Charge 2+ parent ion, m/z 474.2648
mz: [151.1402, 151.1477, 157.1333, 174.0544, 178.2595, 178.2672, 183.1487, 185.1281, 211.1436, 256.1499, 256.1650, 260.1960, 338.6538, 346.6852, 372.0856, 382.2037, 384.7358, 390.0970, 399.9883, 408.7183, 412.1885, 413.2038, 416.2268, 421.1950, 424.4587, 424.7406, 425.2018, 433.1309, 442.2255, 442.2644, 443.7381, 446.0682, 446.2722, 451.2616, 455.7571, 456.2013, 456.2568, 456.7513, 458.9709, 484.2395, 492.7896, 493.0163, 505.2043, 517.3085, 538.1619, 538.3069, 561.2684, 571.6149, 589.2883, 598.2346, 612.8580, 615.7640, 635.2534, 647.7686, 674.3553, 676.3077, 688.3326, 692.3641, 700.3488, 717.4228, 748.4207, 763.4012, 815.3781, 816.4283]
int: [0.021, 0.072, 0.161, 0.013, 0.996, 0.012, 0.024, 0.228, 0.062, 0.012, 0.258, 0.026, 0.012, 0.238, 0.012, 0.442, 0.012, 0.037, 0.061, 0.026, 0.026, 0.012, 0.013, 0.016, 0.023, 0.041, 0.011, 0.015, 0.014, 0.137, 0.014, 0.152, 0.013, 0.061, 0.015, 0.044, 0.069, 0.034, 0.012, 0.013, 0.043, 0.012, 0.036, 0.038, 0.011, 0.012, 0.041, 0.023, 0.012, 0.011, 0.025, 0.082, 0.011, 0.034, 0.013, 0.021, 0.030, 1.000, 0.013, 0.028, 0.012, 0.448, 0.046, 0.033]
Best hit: ALAPSTM[Oxidation]KI, near certain, 99%
Modifications: oxidation on M7; Formula: C41H74N10O13S; Theoretical neutral mass: 946.5158 Da; Precursor error: -0.7 ppm; Bond coverage: 4 of 8; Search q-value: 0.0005; Order taken from the database: A1-L2, P4-M7
Fragment matches:
m/z 157.1333: a_2
m/z 185.1281: b_2
m/z 256.1650: b_3
m/z 260.1960: y_2
m/z 346.6852: y_6(2+)
m/z 382.2037: y_7(2+)
m/z 408.7183: b_8(2+)
m/z 442.2644: prec-CH4SO(2+)
m/z 561.2684: int(PSTM[Oxidation]K)
m/z 674.3553: y_6-H2O
m/z 688.3326: b_7
m/z 692.3641: y_6
m/z 763.4012: y_7
m/z 816.4283: b_8

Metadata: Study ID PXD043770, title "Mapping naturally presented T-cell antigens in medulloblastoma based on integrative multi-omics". Taxon: Homo sapiens. The sample: material: brain tumor tissue; clinical group: medulloblastoma; extract: HLA class I immunoprecipitation (W6/32). Measurement was carried out with no protease digestion. Acquisition: CID on Orbitrap Fusion Lumos.